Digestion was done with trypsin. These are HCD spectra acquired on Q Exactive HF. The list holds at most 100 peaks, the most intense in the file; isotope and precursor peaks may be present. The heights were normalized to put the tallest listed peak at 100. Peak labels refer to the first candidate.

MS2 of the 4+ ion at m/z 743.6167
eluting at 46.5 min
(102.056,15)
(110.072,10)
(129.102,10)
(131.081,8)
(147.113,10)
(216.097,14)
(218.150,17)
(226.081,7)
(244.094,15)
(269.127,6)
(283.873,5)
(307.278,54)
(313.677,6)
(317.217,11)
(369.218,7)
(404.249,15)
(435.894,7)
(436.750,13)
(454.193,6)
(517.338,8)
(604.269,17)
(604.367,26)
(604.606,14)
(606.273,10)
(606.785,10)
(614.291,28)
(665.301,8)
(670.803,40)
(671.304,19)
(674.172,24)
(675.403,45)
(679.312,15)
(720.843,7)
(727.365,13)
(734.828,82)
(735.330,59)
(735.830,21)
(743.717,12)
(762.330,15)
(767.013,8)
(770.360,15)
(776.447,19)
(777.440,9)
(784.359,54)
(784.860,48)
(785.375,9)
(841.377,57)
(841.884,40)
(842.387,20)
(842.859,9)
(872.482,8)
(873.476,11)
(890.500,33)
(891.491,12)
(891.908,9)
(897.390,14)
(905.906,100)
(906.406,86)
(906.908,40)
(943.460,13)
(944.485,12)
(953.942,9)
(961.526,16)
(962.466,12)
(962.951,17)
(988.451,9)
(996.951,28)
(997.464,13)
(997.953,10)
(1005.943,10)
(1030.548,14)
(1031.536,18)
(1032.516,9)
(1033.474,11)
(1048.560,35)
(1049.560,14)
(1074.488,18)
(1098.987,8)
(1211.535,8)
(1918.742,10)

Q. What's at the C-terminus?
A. K, that is, lysine.

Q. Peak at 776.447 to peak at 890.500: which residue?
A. The two peaks differ by 114.053; this matches asparagine (N), residue mass 114.043.

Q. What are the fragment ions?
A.
- b_16^2, 905.91
- b_16^2 13C, 906.41
- b_13^2, 734.83
- b_13^2 13C, 735.33
- b_15^2, 841.38
- b_14^2, 784.36
- b_14^2 13C, 784.86
- y_7, 675.40
- b_12^2, 670.80
- b_15^2 13C, 841.88
- b_16^2 13C2, 906.91
- y_11, 1048.56
- y_9, 890.50
- b_18-H2O^2, 996.95
- b_6, 614.29
- y_6, 604.37
- b_13^2 13C2, 735.83
- b_15^2 13C2, 842.39
- b_12^2 13C, 671.30
- y_8, 776.45
- b_10, 1074.49
- y_11-NH3, 1031.54
- y_2, 218.15
- b_16^3, 604.27
- y_10, 961.53
- NE internal, 244.09
- y_4, 404.25
- imm(E), 102.06
- y_11 13C, 1049.56
- b_16^3 13C, 604.61
- b_16-NH3^2, 897.39
- NT internal, 216.10
- y_11-H2O, 1030.55
- y_9-H2O^2, 436.75
- b_7, 727.37
- b_9, 943.46
- b_17^2, 962.47
- y_9-NH3, 873.48
- y_3, 317.22
- imm(H), 110.07
- y_1, 147.11
- b_18^2, 1005.94
- b_11^2, 606.27
- y_1-H2O, 129.10
- b_17-NH3^2, 953.94
- y_9-H2O, 872.48
- y_5, 517.34
- b_11, 1211.54
- NE-H2O internal, 226.08

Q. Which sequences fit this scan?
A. RAGEAELSEMHEQVNELSANTASLSVAK
Reliability: 0.99

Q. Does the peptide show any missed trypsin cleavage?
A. 1 in total, after R1.

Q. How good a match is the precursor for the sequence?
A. The m/z calculates to 743.6161, so the error is +0.8 ppm.

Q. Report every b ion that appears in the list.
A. b6, b7, b9, b10, b11, b12, b13, b14, b15, b16, b17 and b18.

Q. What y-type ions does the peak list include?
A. y1, y2, y3, y4, y5, y6, y7, y8, y9, y10 and y11.